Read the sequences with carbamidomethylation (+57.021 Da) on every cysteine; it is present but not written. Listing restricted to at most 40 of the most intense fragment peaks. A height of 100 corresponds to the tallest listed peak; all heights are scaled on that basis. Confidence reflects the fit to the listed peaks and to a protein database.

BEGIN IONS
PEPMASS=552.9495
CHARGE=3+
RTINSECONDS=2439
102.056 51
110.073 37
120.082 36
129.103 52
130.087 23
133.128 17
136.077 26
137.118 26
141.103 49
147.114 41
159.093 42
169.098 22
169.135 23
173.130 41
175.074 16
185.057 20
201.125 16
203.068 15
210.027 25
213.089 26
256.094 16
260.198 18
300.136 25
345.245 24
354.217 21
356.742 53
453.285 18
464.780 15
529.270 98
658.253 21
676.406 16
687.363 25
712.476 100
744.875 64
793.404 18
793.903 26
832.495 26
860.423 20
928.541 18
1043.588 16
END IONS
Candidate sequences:
- APDGSWDSEPQKVIK - very high, 99%
Modified residues: none
Calculated monoisotopic mass: 1655.8155 Da
Precursor error: +6.7 ppm
Matched intensity: 69%
Bond coverage: 8 of 14
Protein: Rho guanine nucleotide exchange factor 10 (ARHGEF10, O15013)
Organism: Homo sapiens
Measured neutral mass: 1655.827 Da
Fragment ions:
ion	m/z
y6	712.476
y14+++	529.270
y13++	744.875
y6++	356.742
y1-H2O	129.103
imm E	102.056
a2	141.103
imm W	159.093
y1	147.114
int(PD)	213.089
y14++ isotope	793.903
y12++	687.363
y1-NH3	130.087
b2	169.098
int(PQK)	354.217
int(PDGSWD)	658.253
int(DS-H2O)	185.057
int(PQKV)	453.285
y14++	793.404
y2	260.198
y9	1043.588
int(DS-CO)	175.074
int(DS)	203.068
y8++	464.780

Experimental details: The specimen is from Homo sapiens. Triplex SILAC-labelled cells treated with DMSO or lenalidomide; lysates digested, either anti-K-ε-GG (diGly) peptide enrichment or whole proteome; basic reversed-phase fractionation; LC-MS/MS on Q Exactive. Sample conditions: extract: whole proteome; method: triplex SILAC (light/medium/heavy), basic reversed-phase fractionation, Q Exactive; silac mix: light DMSO, medium lenalidomide 1 uM, heavy lenalidomide 10 uM; fraction: 17. enzyme=trypsin. Ions fragmented via HCD.